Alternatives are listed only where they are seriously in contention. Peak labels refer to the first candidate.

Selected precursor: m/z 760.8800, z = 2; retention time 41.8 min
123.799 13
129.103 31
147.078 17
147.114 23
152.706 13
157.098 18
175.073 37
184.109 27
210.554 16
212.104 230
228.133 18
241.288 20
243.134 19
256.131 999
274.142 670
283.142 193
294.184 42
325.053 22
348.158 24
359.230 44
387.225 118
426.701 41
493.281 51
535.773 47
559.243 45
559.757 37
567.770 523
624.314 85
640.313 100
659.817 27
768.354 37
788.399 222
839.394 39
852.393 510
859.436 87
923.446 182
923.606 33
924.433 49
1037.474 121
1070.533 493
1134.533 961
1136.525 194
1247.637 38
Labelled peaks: 147.114 is y1 +K | 294.184 is y2 +F | 493.281 is y4 +AQ | 640.313 is y5 +M[+15.9949] | 852.393 is y7 +PD | 426.701 is y7²⁺ | 923.446 is y8 +A | 1037.474 is y9 +N | 1134.533 is y10 +P | 567.770 is y10²⁺ | 624.314 is y11²⁺ +L | 175.073 is b2 +SS | 274.142 is b3 +V | 387.225 is b4 +L | 129.103 is y1-H2O | 788.399 is y7-CH4SO | 859.436 is y8-CH4SO | 1070.533 is y10-CH4SO | 535.773 is y10-CH4SO²⁺ | 256.131 is b3-H2O | 147.078 is a2 | 359.230 is a4 | 184.109 is internal PN-CO | 212.104 is internal PN | 283.142 is internal PNA
Best candidate: SSVLPNAPDM[+15.9949]AQFK
Certainty: 99%
Monoisotopic mass: 1519.7341 Da
Precursor error: +7.5 ppm
Bonds covered: 10 of 13
Observed mass: 1519.745 Da

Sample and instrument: Sample organism: Homo sapiens. Note that fragmentation was by HCD.